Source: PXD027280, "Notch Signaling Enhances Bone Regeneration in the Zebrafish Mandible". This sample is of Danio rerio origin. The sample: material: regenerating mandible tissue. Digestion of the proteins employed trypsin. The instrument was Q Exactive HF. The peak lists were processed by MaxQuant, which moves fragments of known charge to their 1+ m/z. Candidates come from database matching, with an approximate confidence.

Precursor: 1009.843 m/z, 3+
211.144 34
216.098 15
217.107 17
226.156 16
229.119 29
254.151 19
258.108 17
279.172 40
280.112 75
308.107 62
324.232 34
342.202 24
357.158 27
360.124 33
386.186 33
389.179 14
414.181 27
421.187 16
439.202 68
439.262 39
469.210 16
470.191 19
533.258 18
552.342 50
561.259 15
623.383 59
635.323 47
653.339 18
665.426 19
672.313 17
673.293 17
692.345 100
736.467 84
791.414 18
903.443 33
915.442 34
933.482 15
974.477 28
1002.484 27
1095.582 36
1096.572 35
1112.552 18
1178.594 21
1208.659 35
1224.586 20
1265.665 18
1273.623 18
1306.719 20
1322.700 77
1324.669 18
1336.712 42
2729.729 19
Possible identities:
1. LPIIDIAPM(+15.99)DVGAPNQEFGIEVGPVC(+57.02)FL, high
Modifications: oxidation on M9 and carbamidomethylation on C26 | Molecular formula: C138H215N31O41S2 | Bond coverage: 12 of 27 | Protein: Chihuahua (col1a1a, Q6U1J5) | Protein positions: 1420-1447 | Organism: Danio rerio | Observed mass: 3026.507 Da | Stretches of unproven order: L1-P2, I4-D5, P8-D10, V11-A13, P14-E21, P24-V25, F27-L28
Fragment ions: b2 at 211.144, internal VGP at 254.151, y2 at 279.172, b3 at 324.232, internal IID at 342.202, internal PVC(+57.02) at 357.158, internal PM(+15.99)D at 360.124, internal GPVC(+57.02) at 414.181, y3 at 439.202, internal PNQE at 469.210, b5 at 552.342, internal PIIDIA at 623.383, y5 at 635.323, b6 at 665.426, internal PNQEFG at 673.293, y6 at 692.345, b7 at 736.467, y7 at 791.414, b10 at 1095.582, b13 at 1322.700